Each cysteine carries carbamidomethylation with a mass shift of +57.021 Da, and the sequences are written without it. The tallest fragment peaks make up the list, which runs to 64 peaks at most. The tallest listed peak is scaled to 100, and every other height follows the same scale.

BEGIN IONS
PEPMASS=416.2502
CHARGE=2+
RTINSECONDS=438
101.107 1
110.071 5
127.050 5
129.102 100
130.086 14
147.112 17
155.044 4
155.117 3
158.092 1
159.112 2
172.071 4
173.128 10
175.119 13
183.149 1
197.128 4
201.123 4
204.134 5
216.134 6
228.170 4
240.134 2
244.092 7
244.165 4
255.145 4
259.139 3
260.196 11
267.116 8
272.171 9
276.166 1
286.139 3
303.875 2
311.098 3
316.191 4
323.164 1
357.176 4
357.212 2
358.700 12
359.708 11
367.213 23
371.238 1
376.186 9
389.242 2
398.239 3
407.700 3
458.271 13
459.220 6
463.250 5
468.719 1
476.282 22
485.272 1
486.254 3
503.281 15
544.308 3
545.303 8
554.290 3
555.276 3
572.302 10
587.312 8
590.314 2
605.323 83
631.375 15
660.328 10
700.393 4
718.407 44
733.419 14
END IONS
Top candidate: LSKNELK
Chance of being right: 0.99
Precursor error: -0.4 ppm | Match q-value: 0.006 | Protein: Lysine--tRNA ligase (KARS1, Q15046) | Precursor neutral mass: 830.486 Da | Residues whose order the peaks leave open: none
What each peak is: 101.107 K immonium, 129.102 y1-H2O, 130.086 y1-NH3, 147.112 y1, 173.128 a2, 201.123 b2, 260.196 y2, 316.191 y5^2, 357.176 int(NEL), 359.708 y6^2, 389.242 y3, 459.220 int(SKNE), 485.272 y4-H2O, 486.254 y4-NH3, 503.281 y4, 544.308 a5, 554.290 b5-H2O, 555.276 b5-NH3, 572.302 b5, 631.375 y5, 700.393 y6-H2O, 718.407 y6

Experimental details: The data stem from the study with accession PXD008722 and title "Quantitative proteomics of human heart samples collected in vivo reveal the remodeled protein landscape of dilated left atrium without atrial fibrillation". Biological source: Homo sapiens. Experimental condition: material: right atrium biopsy; clinical group: mitral valve regurgitation; fraction: 2. For digestion, trypsin was used. Note that the data were acquired on Q Exactive with HCD fragmentation.